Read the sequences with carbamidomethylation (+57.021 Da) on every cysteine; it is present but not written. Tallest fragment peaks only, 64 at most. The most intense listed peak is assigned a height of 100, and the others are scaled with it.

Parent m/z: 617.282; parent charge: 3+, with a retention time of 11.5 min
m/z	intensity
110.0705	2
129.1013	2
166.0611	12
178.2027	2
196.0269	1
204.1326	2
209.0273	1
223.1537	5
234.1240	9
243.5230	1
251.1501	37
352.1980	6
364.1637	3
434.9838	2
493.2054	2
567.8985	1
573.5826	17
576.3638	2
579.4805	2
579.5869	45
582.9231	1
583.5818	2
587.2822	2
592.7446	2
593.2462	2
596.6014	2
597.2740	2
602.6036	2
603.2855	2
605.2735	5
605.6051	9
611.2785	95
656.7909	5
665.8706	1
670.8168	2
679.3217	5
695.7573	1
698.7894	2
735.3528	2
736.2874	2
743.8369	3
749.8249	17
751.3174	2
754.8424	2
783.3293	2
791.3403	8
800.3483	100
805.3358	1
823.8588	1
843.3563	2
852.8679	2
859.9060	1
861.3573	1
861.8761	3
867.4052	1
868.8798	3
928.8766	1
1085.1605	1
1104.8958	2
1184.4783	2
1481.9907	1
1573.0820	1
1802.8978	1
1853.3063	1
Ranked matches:
* IHTGEKPYRCDECGK	secure
Modifications: only the fixed ones; Theoretical neutral mass: 1848.8247 Da; Measured neutral mass: 1848.824 Da
Fragment assignments: {"110.0705": "H immonium", "129.1013": "y1-18", "204.1326": "y2", "223.1537": "a2", "251.1501": "b2", "352.1980": "b3", "364.1637": "y3", "493.2054": "y4", "579.5869": "y14^3", "592.7446": "y9^2", "593.2462": "y9^2 iso1", "611.2785": "p-18^3", "656.7909": "y10^2", "670.8168": "b11-17^2", "679.3217": "b11^2", "743.8369": "b12^2", "749.8249": "y12^2", "791.3403": "y13-18^2", "800.3483": "y13^2", "823.8588": "b13^2", "843.3563": "b14-18^2", "868.8798": "y14^2", "1184.4783": "y9"}

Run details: Conditions of this sample: run type: standard. MS2 fragmentation method: HCD. Source: synthetic peptides.